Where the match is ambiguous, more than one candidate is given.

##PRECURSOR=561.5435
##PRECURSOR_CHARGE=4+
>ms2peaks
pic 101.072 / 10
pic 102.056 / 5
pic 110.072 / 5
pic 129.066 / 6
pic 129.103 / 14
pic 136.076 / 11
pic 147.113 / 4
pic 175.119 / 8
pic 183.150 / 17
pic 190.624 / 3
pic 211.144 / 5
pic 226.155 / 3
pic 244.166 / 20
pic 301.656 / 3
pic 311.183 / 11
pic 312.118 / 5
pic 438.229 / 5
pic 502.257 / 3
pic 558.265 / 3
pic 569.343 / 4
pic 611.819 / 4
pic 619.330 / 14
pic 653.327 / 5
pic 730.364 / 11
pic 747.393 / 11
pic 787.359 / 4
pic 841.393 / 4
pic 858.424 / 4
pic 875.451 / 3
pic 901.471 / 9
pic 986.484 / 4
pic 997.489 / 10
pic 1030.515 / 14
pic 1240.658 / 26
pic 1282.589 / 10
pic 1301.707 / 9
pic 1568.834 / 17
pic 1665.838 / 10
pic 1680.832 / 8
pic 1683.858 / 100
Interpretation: GPRPPNQQQPIEGTDRVEPK
Reliability: good, 90%
Also possible: none in contention
Molecular formula: C95H155N31O32; Calculated monoisotopic mass: 2242.1454 Da; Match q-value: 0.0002; Precursor neutral mass: 2242.145 Da
Peak identities: {"immonium Q": 101.072, "immonium E": 102.056, "y1-H2O+": 129.103, "y1+": 147.113, "y2-H2O+": 226.155, "y2+": 244.166, "b6-NH3++": 301.656, "b3+": 311.183, "b8++": 438.229, "b9++": 502.257, "y11-H2O++": 611.819, "b6+": 619.330, "b7-NH3+": 730.364, "b7+": 747.393, "b8-NH3+": 858.424, "b8+": 875.451, "y8+": 901.471, "b9-NH3+": 986.484, "y9+": 1030.515, "y11+": 1240.658}

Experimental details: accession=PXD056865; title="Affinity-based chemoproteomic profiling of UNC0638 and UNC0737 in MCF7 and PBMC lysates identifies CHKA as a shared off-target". Sample species: Homo sapiens. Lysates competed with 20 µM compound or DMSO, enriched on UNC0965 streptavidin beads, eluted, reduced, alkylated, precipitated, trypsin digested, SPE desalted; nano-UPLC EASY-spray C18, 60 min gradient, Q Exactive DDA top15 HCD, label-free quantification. Recorded for this sample: strain: MCF7; material: whole cell lysate; extract: affinity pull-down on immobilised UNC0965 (biotinylated UNC0638). Peptides were generated by digestion with trypsin. The instrument was Q Exactive. Fragment peaks have been charge-reduced to 1+ wherever their charge could be determined.